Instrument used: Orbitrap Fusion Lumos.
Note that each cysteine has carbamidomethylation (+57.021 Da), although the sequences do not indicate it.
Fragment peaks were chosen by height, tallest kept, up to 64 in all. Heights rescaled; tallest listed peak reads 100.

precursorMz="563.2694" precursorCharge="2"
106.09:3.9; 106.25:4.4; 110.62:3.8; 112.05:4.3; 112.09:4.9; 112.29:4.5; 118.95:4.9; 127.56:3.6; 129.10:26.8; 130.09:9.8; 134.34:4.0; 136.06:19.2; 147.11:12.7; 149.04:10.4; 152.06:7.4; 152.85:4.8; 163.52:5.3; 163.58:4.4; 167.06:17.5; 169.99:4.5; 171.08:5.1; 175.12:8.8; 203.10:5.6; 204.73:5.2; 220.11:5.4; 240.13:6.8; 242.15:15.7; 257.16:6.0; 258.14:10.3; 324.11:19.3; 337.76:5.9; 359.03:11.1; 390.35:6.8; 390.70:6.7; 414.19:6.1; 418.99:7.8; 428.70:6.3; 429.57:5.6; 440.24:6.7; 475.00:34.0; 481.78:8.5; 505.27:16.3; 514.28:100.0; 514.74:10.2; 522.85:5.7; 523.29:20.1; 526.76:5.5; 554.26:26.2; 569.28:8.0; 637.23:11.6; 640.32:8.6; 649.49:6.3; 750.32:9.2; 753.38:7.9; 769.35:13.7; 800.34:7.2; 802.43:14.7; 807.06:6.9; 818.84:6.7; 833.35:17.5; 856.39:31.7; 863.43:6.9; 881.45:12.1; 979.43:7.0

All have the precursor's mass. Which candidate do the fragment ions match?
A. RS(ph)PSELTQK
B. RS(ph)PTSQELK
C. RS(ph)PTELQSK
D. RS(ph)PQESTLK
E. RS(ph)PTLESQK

A (RS(ph)PSELTQK).

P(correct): 98%
Peak assignments:
514.28,precursor-H3PO4++
129.10,y_1-H2O
554.26,precursor-H2O++
324.11,b_2
833.35,b_7-H2O
802.43,y_7
147.11,y_1
881.45,b_8-H3PO4
637.23,b_5
258.14,y_2-NH3
130.09,y_1-NH3
750.32,b_6
753.38,b_7-H3PO4
979.43,b_8
257.16,y_2-H2O
112.09,Imm-R-NH3